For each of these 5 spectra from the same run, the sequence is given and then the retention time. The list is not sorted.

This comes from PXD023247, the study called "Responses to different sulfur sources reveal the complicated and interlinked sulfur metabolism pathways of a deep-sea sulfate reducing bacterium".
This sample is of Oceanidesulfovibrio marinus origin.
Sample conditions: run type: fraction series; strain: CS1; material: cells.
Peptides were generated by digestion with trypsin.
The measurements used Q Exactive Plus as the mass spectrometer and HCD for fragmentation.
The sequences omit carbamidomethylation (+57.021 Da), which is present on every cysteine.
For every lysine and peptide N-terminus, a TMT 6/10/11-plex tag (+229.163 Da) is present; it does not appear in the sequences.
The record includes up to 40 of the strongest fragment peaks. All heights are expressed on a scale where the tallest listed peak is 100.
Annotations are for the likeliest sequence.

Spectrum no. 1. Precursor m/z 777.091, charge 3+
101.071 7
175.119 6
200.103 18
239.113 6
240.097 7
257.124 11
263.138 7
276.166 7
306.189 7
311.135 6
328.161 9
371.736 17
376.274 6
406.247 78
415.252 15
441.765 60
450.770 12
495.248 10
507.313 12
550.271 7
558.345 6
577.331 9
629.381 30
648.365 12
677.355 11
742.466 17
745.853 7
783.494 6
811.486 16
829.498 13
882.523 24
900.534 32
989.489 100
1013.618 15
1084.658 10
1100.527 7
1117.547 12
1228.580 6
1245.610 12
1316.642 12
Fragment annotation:
101.071: Q immonium
175.119: y1+
200.103: internal AQ
257.124: internal QQ
276.166: y2+
328.161: internal AQQ
495.248: y9++
550.271: y10-H2O++
558.345: b4+
577.331: y5+
629.381: b5+
648.365: y6+
742.466: b6+
811.486: b7-H2O+
829.498: b7+
882.523: b8-H2O+
900.534: b8+
989.489: y9+
1013.618: b9+
1084.658: b10+
1100.527: y10-NH3+
1117.547: y10+
1228.580: y11-NH3+
1245.610: y11+
1316.642: y12+
Interpretation: AVASALSAIAQQPDEASTITR [0.99]
tR = 44.8 min

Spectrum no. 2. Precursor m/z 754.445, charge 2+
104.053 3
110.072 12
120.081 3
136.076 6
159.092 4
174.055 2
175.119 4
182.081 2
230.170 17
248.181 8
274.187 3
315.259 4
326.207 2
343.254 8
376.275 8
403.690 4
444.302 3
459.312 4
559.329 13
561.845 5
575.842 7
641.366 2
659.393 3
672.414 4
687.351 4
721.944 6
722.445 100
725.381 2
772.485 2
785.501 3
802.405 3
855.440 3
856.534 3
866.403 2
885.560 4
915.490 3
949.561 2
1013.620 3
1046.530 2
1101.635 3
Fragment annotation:
104.053: M immonium
230.170: cleaved tag
315.259: a1+
343.254: b1+
376.275: y1+
444.302: b2+
459.312: y2-CH4SO+
559.329: b3+
659.393: y4-CH4SO+
672.414: b4+
722.445: precursor-CH4SO++
785.501: b5+
856.534: b6+
885.560: y6-CH4SO+
949.561: y6+
1101.635: y8-CH4SO+
Interpretation: LTDILAEM(+15.99)K [0.99]
tR = 44.6 min

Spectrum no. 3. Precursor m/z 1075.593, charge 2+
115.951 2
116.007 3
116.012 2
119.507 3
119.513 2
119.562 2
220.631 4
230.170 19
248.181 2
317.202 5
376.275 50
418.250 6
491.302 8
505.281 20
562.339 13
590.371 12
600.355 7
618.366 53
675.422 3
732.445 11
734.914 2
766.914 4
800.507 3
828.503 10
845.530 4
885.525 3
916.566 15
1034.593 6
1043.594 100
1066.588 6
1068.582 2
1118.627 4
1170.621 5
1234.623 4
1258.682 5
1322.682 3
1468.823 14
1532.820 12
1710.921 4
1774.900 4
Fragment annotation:
230.170: cleaved tag
317.202: b1+
376.275: y1+
418.250: b2+
491.302: y2+
505.281: b3+
562.339: y3+
590.371: a4+
600.355: b4-H2O+
618.366: b4+
675.422: y4+
732.445: y5+
734.914: y13-CH4SO++
766.914: y13++
800.507: a6+
828.503: b6+
845.530: y6+
885.525: b7+
916.566: y7+
1043.594: precursor-CH4SO++
1066.588: precursor-H2O++
1118.627: y9+
1170.621: b10-CH4SO+
1234.623: b10+
1258.682: y11-CH4SO+
1322.682: y11+
1468.823: y13-CH4SO+
1532.820: y13+
1710.921: b16-CH4SO+
1774.900: b16+
Interpretation: STSLPIGM(+15.99)SDALGIADK [0.99]
tR = 44.3 min

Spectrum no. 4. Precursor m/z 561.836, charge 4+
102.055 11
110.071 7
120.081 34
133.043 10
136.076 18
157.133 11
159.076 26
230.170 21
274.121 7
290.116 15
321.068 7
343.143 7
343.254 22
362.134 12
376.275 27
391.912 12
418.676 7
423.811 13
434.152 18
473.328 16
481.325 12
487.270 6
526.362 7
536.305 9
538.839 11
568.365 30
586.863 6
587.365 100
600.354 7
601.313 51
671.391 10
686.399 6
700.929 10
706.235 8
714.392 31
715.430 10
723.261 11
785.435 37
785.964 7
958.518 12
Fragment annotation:
102.055: E immonium
120.081: F immonium
230.170: cleaved tag
343.254: b1+
376.275: y1+
391.912: y6+++
423.811: y3++
481.325: y4++
538.839: y5++
568.365: b3+
587.365: y6++
700.929: y8++
715.430: b4+
958.518: b6+
Interpretation: IPQFENLPDDKLK [0.99]
tR = 44.5 min

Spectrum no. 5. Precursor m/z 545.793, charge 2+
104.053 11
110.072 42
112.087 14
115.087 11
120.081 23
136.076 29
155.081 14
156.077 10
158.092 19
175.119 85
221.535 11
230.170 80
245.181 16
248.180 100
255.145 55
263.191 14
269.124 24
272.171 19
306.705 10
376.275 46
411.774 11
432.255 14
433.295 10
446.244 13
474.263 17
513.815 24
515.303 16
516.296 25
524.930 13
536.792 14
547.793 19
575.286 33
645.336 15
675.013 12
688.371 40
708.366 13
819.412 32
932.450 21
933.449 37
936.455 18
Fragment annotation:
104.053: M immonium
112.087: R-NH3 immonium
158.092: y1-NH3+
175.119: y1+
230.170: cleaved tag
255.145: y2-NH3+
272.171: y2+
446.244: b2+
516.296: y4+
575.286: b3+
645.336: y5+
688.371: b4+
819.412: b5+
Interpretation: SEELMPR [0.99]
tR = 20.8 min